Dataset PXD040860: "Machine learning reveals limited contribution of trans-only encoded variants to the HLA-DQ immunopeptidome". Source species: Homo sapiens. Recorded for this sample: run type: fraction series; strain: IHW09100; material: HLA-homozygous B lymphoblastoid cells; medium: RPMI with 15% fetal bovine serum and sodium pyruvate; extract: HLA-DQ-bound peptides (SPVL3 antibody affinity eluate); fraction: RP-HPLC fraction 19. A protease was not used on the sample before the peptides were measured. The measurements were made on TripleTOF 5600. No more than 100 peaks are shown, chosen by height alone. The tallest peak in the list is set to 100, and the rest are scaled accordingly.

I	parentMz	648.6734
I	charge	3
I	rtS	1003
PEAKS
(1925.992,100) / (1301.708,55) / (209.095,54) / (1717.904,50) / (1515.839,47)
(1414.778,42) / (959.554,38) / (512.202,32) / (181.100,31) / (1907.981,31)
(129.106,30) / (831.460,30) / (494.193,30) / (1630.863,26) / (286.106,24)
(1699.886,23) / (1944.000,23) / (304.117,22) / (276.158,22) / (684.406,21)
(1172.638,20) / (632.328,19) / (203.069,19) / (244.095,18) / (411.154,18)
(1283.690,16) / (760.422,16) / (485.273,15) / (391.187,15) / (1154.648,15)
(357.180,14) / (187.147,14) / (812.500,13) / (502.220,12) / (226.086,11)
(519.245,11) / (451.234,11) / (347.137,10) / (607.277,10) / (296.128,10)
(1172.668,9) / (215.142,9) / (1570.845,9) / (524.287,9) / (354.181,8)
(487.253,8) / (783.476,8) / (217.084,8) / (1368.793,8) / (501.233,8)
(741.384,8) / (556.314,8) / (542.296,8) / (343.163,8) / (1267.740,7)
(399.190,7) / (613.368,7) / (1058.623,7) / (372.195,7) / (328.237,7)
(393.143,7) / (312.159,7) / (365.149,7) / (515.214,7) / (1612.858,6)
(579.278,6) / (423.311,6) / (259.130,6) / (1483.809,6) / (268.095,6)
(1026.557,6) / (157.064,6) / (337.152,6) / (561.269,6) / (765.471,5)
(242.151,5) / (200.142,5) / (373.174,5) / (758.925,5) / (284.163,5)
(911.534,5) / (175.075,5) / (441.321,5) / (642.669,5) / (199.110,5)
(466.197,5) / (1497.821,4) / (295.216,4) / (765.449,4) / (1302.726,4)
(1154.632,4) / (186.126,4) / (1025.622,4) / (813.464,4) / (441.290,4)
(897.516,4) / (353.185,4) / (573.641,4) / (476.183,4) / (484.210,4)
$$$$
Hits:
1. EPSDTIENVKAKIQDKE | 99%
Explained intensity: 57%
Precursor neutral mass: 1942.998 Da
Fragment assignments:
mz,ion
276.158,y2
391.187,y3
519.245,y4
632.328,y5
760.422,y6
831.460,y7
959.554,y8
1058.623,y9
1172.668,y10
1301.708,y11
1515.839,y13
1630.863,y14
1717.904,y15
259.130,y2-NH3
373.174,y3-H2O
501.233,y4-H2O
502.220,y4-NH3
1154.648,y10-H2O
1283.690,y11-H2O
1497.821,y13-H2O
1612.858,y14-H2O
1699.886,y15-H2O
209.095,b2-H2O
296.128,b3-H2O
411.154,b4-H2O
512.202,b5-H2O
199.110,a2
642.669,precursor-H2O(3+)
1944.000,precursor
175.075,int SD-CO
187.147,int TI-CO
200.142,int KA
203.069,int SD
215.142,int TI
217.084,int DT
226.086,int EN-H2O
242.151,int IQ
244.095,int EN
286.106,int SDT-H2O
304.117,int SDT
328.237,int KAK
343.163,int ENV
357.180,int IEN
372.195,int QDK
441.290,int AKIQ
441.321,int KAKI
485.273,int KIQD
1302.726,y11 isotope